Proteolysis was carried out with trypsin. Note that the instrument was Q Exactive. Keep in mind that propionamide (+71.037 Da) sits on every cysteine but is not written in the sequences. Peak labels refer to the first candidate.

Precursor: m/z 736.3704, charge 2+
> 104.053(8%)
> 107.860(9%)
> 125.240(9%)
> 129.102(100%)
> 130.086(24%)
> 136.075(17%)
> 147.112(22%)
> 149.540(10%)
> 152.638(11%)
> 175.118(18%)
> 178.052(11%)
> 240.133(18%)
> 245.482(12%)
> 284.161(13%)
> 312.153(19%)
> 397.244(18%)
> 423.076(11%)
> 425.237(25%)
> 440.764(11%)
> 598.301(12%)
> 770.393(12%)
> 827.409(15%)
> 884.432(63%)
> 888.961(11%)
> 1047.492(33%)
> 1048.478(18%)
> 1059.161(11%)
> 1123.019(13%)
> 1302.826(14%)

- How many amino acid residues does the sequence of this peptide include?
  Its length is 14 residues.

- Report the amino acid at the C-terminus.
  Arginine, R.

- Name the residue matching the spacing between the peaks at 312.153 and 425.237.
  Observed difference: 113.084. Matching residue: leucine or isoleucine (L/I). Residue mass: 113.084.

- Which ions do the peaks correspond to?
  136.075  immonium Y
175.118  y1
284.161  a3
312.153  b3
397.244  a4
425.237  b4
598.301  y5
770.393  y7
827.409  y8
884.432  y9
1047.492  y10

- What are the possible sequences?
  (pyro)-QSILYGGTATGHQR (99%)

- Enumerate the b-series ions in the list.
  b3 and b4.

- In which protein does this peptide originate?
  RNA helicase (A0A8R2A5E2), residues 269 to 282 (other genes whose proteins hold it: 1).

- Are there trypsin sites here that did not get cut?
  Zero missed sites.

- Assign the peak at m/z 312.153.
  What appears at m/z 312.153 is b3, namely the first 3 residues (QSI), charge 1+.